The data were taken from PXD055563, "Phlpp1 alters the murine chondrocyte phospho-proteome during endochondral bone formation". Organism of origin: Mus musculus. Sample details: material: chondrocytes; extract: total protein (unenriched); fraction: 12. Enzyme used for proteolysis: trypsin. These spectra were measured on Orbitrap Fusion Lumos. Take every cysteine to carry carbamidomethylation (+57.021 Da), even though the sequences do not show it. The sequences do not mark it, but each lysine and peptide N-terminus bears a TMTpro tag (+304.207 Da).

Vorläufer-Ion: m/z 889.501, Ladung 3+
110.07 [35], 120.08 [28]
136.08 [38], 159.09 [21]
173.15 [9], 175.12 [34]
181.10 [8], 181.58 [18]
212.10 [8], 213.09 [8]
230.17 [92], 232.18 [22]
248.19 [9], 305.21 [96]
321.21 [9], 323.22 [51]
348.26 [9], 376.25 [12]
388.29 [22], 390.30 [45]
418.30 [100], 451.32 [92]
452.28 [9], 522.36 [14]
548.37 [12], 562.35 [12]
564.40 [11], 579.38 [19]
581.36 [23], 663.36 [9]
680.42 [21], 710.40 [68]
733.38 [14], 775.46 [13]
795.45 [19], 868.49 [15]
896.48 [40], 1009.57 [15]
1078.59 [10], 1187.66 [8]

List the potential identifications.
LYEWISIDKDDTGAK
Conf.: almost certain, 99%
Runners-up: none close

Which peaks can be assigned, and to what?
ion	m/z
y1	451.32
y2	522.36
y3	579.38
y4	680.42
y5	795.45
b1	418.30
b2	581.36
b3	710.40
b4	896.48
b5	1009.57
y3-NH3	562.35
b6-H2O	1078.59
a1	390.30
a4	868.49
DKD internal	663.36
imm. Y	136.08
imm. W	159.09
tag ion	305.21

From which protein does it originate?
Phosphatidylinositol 3,4,5-trisphosphate 5-phosphatase 2 (Inppl1, Q6P549), residues 886 to 900.

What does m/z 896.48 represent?
m/z 896.48 corresponds to b4, i.e. the first 4 residues (LYEW), charge 1+.